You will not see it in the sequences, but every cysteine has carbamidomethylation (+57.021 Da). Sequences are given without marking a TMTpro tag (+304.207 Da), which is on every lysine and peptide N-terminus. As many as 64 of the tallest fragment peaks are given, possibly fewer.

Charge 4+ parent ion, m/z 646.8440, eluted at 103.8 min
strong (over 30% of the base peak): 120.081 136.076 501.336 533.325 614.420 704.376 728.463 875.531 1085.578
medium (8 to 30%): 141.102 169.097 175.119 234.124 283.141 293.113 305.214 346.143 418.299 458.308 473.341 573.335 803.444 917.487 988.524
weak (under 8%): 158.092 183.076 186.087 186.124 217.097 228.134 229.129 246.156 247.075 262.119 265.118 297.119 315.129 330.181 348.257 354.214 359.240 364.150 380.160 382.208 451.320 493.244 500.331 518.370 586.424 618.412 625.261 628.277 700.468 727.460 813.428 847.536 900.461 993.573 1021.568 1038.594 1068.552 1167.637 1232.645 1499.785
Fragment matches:
- 175.119: y1
- 246.156: y2
- 359.240: y3
- 458.308: y4
- 573.335: y5
- 704.376: y6
- 803.444: y7
- 917.487: y8
- 988.524: y9
- 1085.578: y10
- 1232.645: y11
- 501.336: b2
- 614.420: b3
- 728.463: b4
- 875.531: b5
- 1038.594: b6
- 1167.637: b7
- 1499.785: b10
- 158.092: y1-NH3
- 229.129: y2-NH3
- 900.461: y8-NH3
- 1068.552: y10-NH3
- 1021.568: b6-NH3
- 473.341: a2
- 586.424: a3
- 700.468: a4
- 847.536: a5
- 141.102: internal PA-CO
- 169.097: internal PA
- 186.087: internal AN
- 228.134: internal LN
- 234.124: internal NF-CO
- 247.075: internal MD
- 262.119: internal NF
- 265.118: internal YE-CO
- 283.141: internal PAN
- 293.113: internal YE
- 297.119: internal EAN-H2O
- 315.129: internal EAN
- 346.143: internal VMD
- 364.150: internal YEA
- 382.208: internal PANV
- 628.277: internal PANVMD
- 120.081: immonium F
- 136.076: immonium Y
- 305.214: whole tag
Likeliest peptide: PVLNFYEANFPANVMDVIAR
Estimated confidence: very high
Modified residues: only the fixed ones; Formula: C113[13C]7H183N27[15N]2O32S; Calculated monoisotopic mass: 2583.3480 Da; Error: -0.4 ppm; Share of listed intensity explained: 88%; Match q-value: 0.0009; Species: Rattus norvegicus; Precursor neutral mass: 2583.347 Da

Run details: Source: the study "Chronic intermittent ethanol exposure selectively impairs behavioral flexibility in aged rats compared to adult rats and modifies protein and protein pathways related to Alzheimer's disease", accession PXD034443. This sample is of Rattus norvegicus origin. Conditions of this sample: material: hippocampus; time: aged (70 weeks old at start); tmt mix: ethanol gavage and water gavage rats; fraction: 15. Digestion protease: trypsin. Acquired on Q Exactive HF.